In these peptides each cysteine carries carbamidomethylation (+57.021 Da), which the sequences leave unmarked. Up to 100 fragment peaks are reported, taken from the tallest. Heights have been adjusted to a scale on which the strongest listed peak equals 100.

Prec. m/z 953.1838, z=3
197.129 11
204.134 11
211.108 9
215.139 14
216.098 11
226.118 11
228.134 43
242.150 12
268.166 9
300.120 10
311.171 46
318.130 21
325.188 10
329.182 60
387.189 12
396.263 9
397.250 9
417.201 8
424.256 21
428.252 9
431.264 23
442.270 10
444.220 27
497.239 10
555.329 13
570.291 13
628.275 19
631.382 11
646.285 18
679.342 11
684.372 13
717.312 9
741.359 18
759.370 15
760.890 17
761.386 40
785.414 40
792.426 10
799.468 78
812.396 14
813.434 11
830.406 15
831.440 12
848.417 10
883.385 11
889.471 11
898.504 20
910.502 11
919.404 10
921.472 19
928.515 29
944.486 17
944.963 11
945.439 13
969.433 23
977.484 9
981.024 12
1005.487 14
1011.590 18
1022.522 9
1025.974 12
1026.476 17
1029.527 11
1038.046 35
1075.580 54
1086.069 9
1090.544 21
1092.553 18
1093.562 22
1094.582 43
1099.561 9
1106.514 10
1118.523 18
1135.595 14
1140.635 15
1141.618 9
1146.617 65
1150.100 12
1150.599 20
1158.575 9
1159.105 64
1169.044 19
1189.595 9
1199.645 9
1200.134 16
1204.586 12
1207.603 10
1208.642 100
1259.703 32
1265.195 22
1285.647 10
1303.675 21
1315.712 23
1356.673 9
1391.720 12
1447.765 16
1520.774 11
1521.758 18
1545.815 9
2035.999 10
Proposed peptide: LNTIVELNSNTINKYELITETGHLK
ID confidence: 0.99
Mods: none
Elemental formula: C126H209N33O42
Calculated mass: 2856.5233 Da
Explained intensity: 40%
Cleavages seen: 17 of 24
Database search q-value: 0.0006
Neutral mass: 2856.530 Da
Order taken from the database: L1-N2, S9-T11, N13-K14, T21-G22, H23-K25
Fragment ions:
m/z 397.250: y3
m/z 555.329: y5
m/z 684.372: y6
m/z 785.414: y7
m/z 898.504: y8
m/z 1011.590: y9
m/z 1140.635: y10
m/z 1303.675: y11
m/z 1545.815: y13
m/z 981.024: y17 2+
m/z 1038.046: y18 2+
m/z 1094.582: y19 2+
m/z 1159.105: y20 2+
m/z 1208.642: y21 2+
m/z 1265.195: y22 2+
m/z 1315.712: y23 2+
m/z 228.134: b2
m/z 329.182: b3
m/z 442.270: b4
m/z 1199.645: b11
m/z 928.515: y16-H2O 2+
m/z 1029.527: y18-NH3 2+
m/z 1086.069: y19-NH3 2+
m/z 1150.100: y20-H2O 2+
m/z 1150.599: y20-NH3 2+
m/z 1200.134: y21-NH3 2+
m/z 211.108: b2-NH3
m/z 311.171: b3-H2O
m/z 424.256: b4-H2O
m/z 428.252: int(NTIV)

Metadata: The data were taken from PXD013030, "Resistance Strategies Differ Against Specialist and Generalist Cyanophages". Sample details: organism: Synechococcus; treatment: cyanophage infection. Enzyme used for proteolysis: trypsin. Mass spectrometer: Q Exactive. Fragmentation method: HCD.